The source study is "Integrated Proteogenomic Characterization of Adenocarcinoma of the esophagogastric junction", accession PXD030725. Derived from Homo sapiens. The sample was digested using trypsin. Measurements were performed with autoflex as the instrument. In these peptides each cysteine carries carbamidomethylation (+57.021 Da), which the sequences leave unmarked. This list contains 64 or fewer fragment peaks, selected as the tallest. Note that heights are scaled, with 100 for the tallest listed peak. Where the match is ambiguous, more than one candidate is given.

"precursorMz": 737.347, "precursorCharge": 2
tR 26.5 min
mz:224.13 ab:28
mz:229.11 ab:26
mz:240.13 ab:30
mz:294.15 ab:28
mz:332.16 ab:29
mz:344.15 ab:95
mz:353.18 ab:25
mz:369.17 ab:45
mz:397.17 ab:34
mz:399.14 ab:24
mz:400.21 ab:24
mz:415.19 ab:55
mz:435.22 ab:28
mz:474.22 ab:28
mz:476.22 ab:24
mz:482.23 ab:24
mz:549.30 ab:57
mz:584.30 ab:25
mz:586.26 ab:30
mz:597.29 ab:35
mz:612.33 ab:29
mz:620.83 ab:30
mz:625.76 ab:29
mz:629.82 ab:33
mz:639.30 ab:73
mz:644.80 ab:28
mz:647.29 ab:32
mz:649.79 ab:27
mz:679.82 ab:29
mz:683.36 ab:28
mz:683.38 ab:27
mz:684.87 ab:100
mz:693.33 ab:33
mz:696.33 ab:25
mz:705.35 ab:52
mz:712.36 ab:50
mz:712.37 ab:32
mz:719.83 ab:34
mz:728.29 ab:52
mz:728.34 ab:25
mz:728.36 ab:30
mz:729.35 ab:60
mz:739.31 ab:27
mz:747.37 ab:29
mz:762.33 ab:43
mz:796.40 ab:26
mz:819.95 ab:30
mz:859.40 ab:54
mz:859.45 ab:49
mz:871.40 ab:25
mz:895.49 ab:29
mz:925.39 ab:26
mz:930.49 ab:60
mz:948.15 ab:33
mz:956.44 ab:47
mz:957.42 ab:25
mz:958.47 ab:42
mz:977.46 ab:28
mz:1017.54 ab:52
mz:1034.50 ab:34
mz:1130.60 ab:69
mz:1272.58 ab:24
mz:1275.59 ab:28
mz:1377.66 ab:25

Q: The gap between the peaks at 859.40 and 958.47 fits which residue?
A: The peaks are 99.07 apart, matching valine (V) with residue mass 99.07.

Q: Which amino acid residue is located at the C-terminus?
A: Residue: lysine (K).

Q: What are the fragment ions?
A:
332.16 → int YPA
397.17 → b4-H2O+
415.19 → b4+
435.22 → y4-NH3+
549.30 → y5+
586.26 → y10-NH3++
597.29 → b6-H2O+
679.82 → y12-H2O++
705.35 → parent-CH4SO++
712.37 → y6+
728.34 → parent-H2O++
762.33 → b7+
859.40 → y7+
925.39 → b8+
958.47 → y8+
1275.59 → y11+

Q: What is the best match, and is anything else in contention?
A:
1) PTSETVM(ox)YPAYAK: confident